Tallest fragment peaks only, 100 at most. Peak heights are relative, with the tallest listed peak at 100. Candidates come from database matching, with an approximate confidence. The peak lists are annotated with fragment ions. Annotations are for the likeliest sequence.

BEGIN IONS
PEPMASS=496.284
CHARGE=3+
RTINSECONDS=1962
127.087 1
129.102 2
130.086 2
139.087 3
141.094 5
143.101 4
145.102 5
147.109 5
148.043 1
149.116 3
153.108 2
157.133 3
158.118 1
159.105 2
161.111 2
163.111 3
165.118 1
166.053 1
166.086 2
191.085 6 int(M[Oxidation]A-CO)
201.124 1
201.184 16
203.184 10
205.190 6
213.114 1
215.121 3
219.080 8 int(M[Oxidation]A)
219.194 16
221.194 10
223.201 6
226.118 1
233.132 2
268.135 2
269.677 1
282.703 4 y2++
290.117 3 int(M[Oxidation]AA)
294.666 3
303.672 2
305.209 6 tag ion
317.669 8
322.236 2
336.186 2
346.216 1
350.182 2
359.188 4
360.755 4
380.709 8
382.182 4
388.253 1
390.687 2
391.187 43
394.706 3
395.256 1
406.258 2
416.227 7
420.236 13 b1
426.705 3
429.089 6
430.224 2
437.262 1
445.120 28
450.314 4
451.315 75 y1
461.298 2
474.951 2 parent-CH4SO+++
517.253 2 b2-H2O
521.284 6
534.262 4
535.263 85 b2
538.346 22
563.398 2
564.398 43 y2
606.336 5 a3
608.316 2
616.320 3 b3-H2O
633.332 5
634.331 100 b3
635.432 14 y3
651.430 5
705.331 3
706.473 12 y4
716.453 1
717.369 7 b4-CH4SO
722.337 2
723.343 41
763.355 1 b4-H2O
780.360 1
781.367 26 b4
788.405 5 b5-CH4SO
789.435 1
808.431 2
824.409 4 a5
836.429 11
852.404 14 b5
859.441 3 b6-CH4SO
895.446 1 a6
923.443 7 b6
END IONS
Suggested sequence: [iTRAQ8plex]-DDVM[Oxidation]AALK[iTRAQ8plex], probability 99%
Molecular formula: C50[13C]14H111N15[15N]2O20S
Bonds covered: 7 of 7
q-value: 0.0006
Residues the ladder does not order: none

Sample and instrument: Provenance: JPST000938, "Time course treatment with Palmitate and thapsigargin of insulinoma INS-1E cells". Source species: Rattus rattus. Experimental condition: material: INS-1E insulinoma cells; strain: INS-1E. The peptides come from proteins digested with trypsin. The mass spectrometer used was LTQ Orbitrap Velos, with HCD as the fragmentation method.